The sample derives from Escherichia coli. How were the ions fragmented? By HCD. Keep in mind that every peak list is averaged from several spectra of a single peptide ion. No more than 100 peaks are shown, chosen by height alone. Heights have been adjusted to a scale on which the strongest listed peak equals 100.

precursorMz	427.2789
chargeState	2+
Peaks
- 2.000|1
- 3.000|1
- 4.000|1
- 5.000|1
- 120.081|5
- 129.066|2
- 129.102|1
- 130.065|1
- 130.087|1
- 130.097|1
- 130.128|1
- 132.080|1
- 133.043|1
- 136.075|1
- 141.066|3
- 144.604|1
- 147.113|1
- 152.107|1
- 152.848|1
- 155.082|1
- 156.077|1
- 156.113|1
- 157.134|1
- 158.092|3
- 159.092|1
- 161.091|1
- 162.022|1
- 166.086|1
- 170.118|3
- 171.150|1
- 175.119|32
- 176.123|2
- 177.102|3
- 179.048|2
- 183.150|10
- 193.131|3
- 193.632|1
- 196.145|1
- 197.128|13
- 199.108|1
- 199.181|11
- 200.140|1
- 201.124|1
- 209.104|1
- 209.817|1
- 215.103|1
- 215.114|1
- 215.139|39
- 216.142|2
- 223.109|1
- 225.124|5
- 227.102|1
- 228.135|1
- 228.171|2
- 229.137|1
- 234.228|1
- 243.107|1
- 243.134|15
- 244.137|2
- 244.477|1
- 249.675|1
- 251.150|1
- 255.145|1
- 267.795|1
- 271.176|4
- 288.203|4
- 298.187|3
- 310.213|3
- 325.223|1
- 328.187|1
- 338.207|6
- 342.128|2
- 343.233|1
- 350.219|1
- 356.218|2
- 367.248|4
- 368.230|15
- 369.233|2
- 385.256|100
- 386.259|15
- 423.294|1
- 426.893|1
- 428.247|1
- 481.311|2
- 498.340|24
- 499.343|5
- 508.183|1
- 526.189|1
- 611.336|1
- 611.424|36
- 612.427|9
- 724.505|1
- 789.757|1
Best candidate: ELLIPIR
ID confidence: 0.99
Elemental formula: C40H72N10O10
Intensity explained: 74%
Bond coverage: 6 of 6
Protein: Right origin-binding protein (rob, P0ACI0)
Residues: 282-288
Organism: Escherichia coli
Order not shown by the fragments: none
Fragment assignments: 158.092: y1-NH3, 175.119: y1, 176.123: y1 isotope, 215.139: a2, 216.142: a2 isotope, 225.124: b2-H2O, 243.134: b2, 244.137: b2 isotope, 249.675: y4 2+, 271.176: y2-NH3, 288.203: y2, 338.207: b3-H2O, 356.218: b3, 367.248: y3-H2O, 368.230: y3-NH3, 369.233: y3-NH3 isotope, 385.256: y3, 386.259: y3 isotope, 481.311: y4-NH3, 498.340: y4, 499.343: y4 isotope, 611.424: y5, 612.427: y5 isotope, 724.505: y6